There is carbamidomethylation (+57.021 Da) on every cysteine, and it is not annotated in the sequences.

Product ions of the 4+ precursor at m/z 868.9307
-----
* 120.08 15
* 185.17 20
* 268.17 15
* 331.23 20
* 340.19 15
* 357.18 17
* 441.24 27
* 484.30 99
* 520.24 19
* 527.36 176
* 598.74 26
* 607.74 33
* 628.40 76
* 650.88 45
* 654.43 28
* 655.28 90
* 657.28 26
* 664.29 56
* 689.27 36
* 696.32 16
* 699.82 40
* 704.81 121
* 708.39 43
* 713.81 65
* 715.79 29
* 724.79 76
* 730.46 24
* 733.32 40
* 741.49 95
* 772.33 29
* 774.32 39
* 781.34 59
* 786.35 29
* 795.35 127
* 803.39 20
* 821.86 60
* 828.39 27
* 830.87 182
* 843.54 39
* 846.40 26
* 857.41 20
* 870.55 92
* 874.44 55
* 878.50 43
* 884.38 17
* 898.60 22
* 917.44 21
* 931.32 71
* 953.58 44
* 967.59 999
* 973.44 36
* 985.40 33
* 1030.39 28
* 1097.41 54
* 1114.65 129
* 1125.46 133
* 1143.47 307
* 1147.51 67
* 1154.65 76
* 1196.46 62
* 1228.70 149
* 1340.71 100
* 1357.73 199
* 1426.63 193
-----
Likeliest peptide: IVCDGDSHTSAPSVYAIGDAVENFPELTPVAIK (90%)
PTMs: only the fixed ones; Precursor mass error: +2.0 ppm; Matched intensity: 72%; Bonds covered: 15 of 32; Residues the ladder does not order: I1-T9, S10-A11, P12-S13, I17-D19, A20-V21, P25-E26, P29-V30, A31-K33
Fragment ions:
ion	m/z
Imm-F	120.08
a2	185.17
internal PVA	268.17
y3	331.23
internal PEL	340.19
internal TSAP	357.18
internal PELT	441.24
y9²⁺	484.30
y5	527.36
y6	628.40
b13-H2O²⁺	655.28
b13²⁺	664.29
b14-H2O²⁺	704.81
b14²⁺	713.81
y7	741.49
b15-H2O²⁺	786.35
b15²⁺	795.35
b16-H2O²⁺	821.86
b16²⁺	830.87
y9	967.59
b19²⁺	973.44
b9	985.40
y10	1114.65
b11-H2O	1125.46
b11	1143.47
y11	1228.70
y12-NH3	1340.71
y12	1357.73
b14	1426.63

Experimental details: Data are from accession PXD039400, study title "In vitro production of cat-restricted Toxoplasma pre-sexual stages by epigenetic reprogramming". Organisms in this study: Homo sapiens and Toxoplasma gondii RH. Experimental condition: strain: RH AP2XII-1 mAID / AP2XI-2 mAID; material: infected human foreskin fibroblast cells; genotype: AP2XII-1 and AP2XI-2 conditional double knockdown (auxin-inducible degron); treatment: indole-3-acetic acid (AP2 depletion); time: 48 h; medium: DMEM with 10% fetal bovine serum. Protein cleavage by trypsin. The instrument was Q Exactive HF.